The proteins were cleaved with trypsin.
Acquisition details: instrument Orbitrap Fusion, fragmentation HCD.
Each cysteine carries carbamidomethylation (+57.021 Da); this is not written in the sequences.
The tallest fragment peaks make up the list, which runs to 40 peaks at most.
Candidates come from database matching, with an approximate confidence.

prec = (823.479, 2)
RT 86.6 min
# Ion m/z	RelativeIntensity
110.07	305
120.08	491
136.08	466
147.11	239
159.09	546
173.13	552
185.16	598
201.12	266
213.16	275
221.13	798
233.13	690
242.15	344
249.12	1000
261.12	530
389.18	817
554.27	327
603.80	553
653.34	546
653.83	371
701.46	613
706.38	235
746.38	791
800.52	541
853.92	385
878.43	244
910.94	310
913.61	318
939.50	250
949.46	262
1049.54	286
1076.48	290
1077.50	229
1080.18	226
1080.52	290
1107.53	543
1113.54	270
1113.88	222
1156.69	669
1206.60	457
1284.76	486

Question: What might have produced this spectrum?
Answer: TFIQDQLVSLQILK
Confidence: confident
Next best: none found

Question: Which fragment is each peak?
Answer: 120.08 (F immonium); 147.11 (y1); 221.13 (a2); 249.12 (b2); 701.46 (y6); 800.52 (y7); 913.61 (y8); 1156.69 (y10); 1284.76 (y11)

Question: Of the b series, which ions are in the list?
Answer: b2.

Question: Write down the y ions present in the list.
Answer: y1, y6, y7, y8, y10 and y11.

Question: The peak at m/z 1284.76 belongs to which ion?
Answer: The ion y11 accounts for m/z 1284.76: the last 11 residues (QDQLVSLQILK), charge 1+.

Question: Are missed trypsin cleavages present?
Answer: It has none.